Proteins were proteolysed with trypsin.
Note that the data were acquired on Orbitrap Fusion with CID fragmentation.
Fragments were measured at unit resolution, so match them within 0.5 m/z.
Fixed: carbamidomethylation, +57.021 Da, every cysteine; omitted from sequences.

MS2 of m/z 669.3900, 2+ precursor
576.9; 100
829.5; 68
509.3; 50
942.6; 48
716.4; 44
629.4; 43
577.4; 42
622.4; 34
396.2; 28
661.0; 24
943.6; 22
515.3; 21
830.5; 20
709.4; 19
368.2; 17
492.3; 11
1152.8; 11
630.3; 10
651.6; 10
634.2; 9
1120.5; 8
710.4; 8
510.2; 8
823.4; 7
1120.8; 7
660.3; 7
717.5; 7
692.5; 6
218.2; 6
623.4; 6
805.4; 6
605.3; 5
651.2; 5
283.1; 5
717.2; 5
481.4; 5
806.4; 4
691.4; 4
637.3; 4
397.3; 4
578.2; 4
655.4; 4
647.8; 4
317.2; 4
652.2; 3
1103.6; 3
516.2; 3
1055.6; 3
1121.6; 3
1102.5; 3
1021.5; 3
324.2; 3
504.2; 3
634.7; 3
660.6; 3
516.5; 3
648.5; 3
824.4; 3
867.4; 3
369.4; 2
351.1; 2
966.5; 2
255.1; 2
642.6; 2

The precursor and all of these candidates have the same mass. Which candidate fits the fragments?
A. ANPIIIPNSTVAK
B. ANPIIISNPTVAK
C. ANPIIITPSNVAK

Option: B; peptide: ANPIIISNPTVAK.

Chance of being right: 0.99
Peak assignments: y2 at 218.2; y3 at 317.2; y5 at 515.3; y6 at 629.4; y7 at 716.4; y8 at 829.5; y9 at 942.6; y10 at 1055.6; y11 at 1152.8; y11++ at 576.9; y12++ at 634.2; b3 at 283.1; b4 at 396.2; b5 at 509.3; b6 at 622.4; b7 at 709.4; b8 at 823.4; b10 at 1021.5; b11 at 1120.5; b5-NH3 at 492.3; b6-NH3 at 605.3; b7-H2O at 691.4; b7-NH3 at 692.5; b8-H2O at 805.4; b11-NH3 at 1103.6; a3 at 255.1; a4 at 368.2; a5 at 481.4; b4 isotope at 397.3; b5 isotope at 510.2; y5 isotope at 516.2; b6 isotope at 623.4; y6 isotope at 630.3; b7 isotope at 710.4; b8 isotope at 824.4; y8 isotope at 830.5; y9 isotope at 943.6